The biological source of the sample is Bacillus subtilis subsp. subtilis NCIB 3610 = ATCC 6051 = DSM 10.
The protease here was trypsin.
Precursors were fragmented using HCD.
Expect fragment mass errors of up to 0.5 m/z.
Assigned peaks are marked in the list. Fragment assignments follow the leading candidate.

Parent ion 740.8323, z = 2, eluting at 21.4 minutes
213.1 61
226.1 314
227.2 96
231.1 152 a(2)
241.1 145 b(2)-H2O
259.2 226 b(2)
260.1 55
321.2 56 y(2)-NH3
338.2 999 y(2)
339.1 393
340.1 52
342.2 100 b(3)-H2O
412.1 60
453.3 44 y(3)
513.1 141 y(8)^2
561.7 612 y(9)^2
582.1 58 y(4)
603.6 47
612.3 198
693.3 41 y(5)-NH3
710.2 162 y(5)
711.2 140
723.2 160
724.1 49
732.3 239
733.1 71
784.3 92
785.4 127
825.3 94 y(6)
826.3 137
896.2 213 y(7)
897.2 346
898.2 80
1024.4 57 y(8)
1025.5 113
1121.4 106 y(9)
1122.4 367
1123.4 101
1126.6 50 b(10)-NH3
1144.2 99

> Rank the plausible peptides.
EETPKADQEDYR - 99%